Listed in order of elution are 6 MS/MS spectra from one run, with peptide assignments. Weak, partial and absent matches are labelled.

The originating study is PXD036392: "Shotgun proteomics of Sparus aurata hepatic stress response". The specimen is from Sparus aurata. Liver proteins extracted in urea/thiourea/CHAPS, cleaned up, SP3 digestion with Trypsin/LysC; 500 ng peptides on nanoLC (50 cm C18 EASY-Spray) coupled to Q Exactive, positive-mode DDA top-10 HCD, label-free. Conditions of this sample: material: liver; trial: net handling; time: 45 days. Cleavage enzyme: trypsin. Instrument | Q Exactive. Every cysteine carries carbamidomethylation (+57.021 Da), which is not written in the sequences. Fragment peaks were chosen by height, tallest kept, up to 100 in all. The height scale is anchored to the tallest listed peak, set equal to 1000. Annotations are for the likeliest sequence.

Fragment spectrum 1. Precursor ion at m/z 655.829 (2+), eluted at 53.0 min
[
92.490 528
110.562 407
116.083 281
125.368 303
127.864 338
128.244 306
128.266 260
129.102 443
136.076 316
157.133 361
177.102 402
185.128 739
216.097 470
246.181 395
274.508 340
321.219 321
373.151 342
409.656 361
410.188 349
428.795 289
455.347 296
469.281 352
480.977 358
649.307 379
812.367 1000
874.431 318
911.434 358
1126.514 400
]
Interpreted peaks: y6 649.307 | y7 +Y 812.367 | y8 +V 911.434 | y10 +SQ 1126.514 | b2 +AL 185.128 | a2 157.133 | Imm-Y 136.076
Candidate sequences:
- ALSQVYGTVCGR	0.90
Bonds covered: 4 of 11

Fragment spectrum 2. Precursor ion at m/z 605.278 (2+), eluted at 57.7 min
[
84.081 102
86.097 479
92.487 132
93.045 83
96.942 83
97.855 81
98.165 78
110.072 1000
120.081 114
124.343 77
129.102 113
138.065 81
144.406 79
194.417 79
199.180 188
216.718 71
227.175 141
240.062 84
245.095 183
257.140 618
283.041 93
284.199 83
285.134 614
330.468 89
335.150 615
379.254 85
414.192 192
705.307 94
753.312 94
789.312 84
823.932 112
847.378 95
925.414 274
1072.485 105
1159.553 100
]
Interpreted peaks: y2 +CR 335.150 | y7 925.414 | y8 +F 1072.485 | b2 +HF 285.134 | b3-H2O 414.192 | a2 257.140 | Imm-L/I 86.097 | Imm-H 110.072 | Imm-F 120.081
Candidate sequences:
- HFFNITDCR	0.90
Bonds covered: 3 of 8

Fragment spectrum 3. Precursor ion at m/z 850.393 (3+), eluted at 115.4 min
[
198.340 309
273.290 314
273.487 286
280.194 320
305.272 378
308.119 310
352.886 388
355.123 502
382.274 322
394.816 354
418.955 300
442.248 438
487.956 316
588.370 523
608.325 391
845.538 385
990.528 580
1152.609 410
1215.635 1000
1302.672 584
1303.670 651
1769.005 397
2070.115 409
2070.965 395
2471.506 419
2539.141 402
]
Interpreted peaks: y6 588.370 | y9 +ECL 990.528 | y11 +PQ 1215.635 | y11++ 608.325 | y12 +S 1302.672 | b3-H2O 355.123 | y12 13C 1303.670
Candidate sequences:
- EENPANEGFCVSPQECLGTGLLK	0.60

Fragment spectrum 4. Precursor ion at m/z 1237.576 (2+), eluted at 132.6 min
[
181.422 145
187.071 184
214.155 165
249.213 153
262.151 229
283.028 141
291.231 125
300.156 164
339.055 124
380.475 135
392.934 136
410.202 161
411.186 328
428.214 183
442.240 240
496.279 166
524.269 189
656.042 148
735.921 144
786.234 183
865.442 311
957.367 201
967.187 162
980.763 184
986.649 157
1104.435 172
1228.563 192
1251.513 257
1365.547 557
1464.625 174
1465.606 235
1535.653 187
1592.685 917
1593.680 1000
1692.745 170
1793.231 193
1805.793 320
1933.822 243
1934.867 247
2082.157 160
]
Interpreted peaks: y2 +SR 262.151 | y7 957.367 | y8 +F 1104.435 | y9 +F 1251.513 | y10 +N 1365.547 | y11 +V 1464.625 | y12 +A 1535.653 | y13 +G 1592.685 | y15 +NV 1805.793 | y16 +Q 1933.822 | b4 428.214 | b4-H2O 410.202 | b4-NH3 411.186 | b5-NH3 524.269 | b8-NH3 865.442 | a2 214.155 | prec-H2O++ 1228.563 | int GE 187.071 | int LGE 300.156 | y13 13C 1593.680
Candidate sequences:
- QLGEIQNVGAVNFFCNYEESR	0.99
Bonds covered: 11 of 20

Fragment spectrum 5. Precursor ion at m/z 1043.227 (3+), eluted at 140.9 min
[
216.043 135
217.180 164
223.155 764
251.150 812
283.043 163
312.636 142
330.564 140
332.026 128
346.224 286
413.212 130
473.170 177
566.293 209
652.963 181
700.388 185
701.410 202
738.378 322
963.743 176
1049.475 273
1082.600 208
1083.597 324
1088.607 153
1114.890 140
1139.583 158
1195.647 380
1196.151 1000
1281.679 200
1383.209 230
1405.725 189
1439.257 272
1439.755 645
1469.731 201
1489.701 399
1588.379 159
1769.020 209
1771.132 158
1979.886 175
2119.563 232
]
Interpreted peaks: y6 701.410 | y20++ 1082.600 | y22++ +PE 1195.647 | y24++ +AT 1281.679 | y27++ +LSD 1439.257 | b2 +HI 251.150 | b5 +LSD 566.293 | b7 +AT 738.378 | b3-H2O 346.224 | b26-H2O++ 1383.209 | a2 223.155 | y22++ 13C 1196.151 | y27++ 13C 1439.755
Candidate sequences:
- HILSDATPEPALPLGVLTSENRDVWAGLR	0.60

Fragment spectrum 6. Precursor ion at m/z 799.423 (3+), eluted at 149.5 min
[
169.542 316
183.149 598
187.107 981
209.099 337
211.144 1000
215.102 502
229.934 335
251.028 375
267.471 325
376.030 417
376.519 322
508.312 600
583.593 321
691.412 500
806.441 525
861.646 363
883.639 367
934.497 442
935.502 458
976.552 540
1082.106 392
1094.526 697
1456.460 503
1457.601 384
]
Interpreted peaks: y6 691.412 | y7 +D 806.441 | y9 +GA 934.497 | y10 +C 1094.526 | b2 +DV 215.102 | a2 187.107 | int PLPIS 508.312 | y9 13C 935.502
Candidate sequences:
- DVPLPISPIDAALCGADGINLFK	0.60